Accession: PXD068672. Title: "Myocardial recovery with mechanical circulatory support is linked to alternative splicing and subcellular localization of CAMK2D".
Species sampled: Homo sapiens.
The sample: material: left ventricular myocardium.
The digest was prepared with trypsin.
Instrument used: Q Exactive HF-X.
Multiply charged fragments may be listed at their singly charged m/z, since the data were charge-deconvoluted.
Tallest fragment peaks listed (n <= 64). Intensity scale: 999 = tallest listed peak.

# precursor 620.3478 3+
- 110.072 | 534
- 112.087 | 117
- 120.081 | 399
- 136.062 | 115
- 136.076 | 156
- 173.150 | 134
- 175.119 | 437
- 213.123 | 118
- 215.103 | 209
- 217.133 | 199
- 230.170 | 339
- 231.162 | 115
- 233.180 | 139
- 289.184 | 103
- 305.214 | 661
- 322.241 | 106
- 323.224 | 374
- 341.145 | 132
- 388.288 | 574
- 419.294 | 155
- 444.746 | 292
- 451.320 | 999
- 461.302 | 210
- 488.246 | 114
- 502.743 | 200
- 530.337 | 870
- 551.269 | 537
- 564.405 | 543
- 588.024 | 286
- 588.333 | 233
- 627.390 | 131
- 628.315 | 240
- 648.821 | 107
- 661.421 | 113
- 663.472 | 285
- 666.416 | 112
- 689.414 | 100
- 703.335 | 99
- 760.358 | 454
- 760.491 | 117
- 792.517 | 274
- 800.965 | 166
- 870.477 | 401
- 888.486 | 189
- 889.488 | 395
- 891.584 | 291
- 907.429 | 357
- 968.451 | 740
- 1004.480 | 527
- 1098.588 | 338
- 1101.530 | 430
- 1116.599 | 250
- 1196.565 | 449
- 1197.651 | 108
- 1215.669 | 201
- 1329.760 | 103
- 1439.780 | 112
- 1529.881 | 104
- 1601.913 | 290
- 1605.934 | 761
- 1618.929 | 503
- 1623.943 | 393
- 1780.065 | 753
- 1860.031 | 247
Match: [TMTpro]-RS[Phospho]PQDVEVLK[TMTpro] (prob. 0.99)
Modifications: a TMTpro tag on the N-terminus, phosphorylation on S2 and a TMTpro tag on K10
Formula: C66[13C]14H138N17[15N]4O26P
Calculated mass: 1858.0211 Da
Precursor mass error: +0.3 ppm
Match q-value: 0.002
From protein: A-kinase anchor protein 9 (AKAP9, Q99996)
Location: 2664-2673
Measured neutral mass: 1858.022 Da
Matched peaks:
451.320  y1 +K[TMTpro]
564.405  y2 +L
663.472  y3 +V
792.517  y4 +E
891.584  y5 +V
231.162  b1++ +[TMTpro]-R
628.315  b2 +S[Phospho]
968.451  b5 +PQD
1196.565  b7 +VE
530.337  b2-H3PO4
627.390  b3-H3PO4
870.477  b5-H3PO4
1098.588  b7-H3PO4
1197.651  b8-H3PO4
341.145  internal PQD
112.087  imm. R-NH3
305.214  tag ion